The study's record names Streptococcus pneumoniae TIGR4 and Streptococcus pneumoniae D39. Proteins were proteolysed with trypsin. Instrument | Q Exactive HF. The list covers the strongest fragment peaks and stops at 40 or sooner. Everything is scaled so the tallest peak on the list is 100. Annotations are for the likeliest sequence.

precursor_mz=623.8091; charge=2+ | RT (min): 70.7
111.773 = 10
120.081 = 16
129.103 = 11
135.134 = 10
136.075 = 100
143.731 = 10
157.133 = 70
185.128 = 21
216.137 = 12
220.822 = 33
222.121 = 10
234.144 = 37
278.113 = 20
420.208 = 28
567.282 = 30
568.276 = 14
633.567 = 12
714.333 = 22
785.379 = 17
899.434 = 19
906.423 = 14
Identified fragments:
| m/z | ion |
|---|---|
| 234.14 | y2 +SK |
| 420.21 | y4 +GE |
| 567.28 | y5 +F |
| 714.33 | y6 +F |
| 785.38 | y7 +A |
| 899.43 | y8 +N |
| 185.13 | b2 +AL |
| 129.10 | y1-H2O |
| 216.14 | y2-H2O |
| 157.13 | a2 |
| 278.11 | internal YN |
| 120.08 | imm F |
| 136.08 | imm Y |
Suggested sequence: ALYNAFFGESK, high, 99%
PTMs: none
Theoretical neutral mass: 1245.6030 Da
Precursor mass error: +0.5 ppm
Intensity explained: 78%
Backbone bonds with an ion: 7 of 10
Protein match: Aspartokinase (SPD_0377, A0A0H2ZN74)
Residues: 442-452
Species: Streptococcus pneumoniae